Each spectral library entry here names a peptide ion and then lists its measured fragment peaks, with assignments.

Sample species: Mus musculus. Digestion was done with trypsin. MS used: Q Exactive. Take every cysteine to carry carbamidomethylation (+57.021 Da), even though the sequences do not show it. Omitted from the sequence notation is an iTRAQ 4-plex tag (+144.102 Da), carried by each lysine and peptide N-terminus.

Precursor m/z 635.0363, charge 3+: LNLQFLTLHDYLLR
101.071 9 immonium Q
102.055 9
110.071 54 immonium H
120.081 92 immonium F
130.065 9
136.076 45 immonium Y
145.108 32 whole tag
158.092 11 y1-NH3
159.092 22
163.118 14
169.133 15
175.119 69 y1
178.212 18
183.112 10
183.149 15
186.112 12
197.128 16 int(LT-H2O)
199.108 11
215.139 14 int(LT)
228.134 17 int(NL)
242.150 11 int(LQ)
244.094 9
246.157 9
253.093 19 int(HD)
258.194 16 b1
288.202 10 y2
291.214 100
348.236 11
352.197 9 int(TLH)
371.277 10
372.235 22 b2
388.267 12
404.299 21
406.241 9
408.721 39 y6 2+
420.258 22
457.326 15 a3
472.289 10
485.321 38 b3
502.346 21
529.238 10 int(LHDY)
535.266 17
564.351 56 y4
571.334 10
576.347 16
585.385 12 a4
596.326 10
602.329 25
613.379 84 b4
646.367 18
670.376 10 b10 2+
679.379 60 y5
715.414 12
732.456 12 a5
739.409 9
760.448 54 b5
793.384 13
816.435 62 y6
873.530 19 b6
929.525 26 y7
956.569 16 b7-H2O
1030.568 38 y8
1042.539 11
1143.651 17 y9
Confidence in the match: 0.99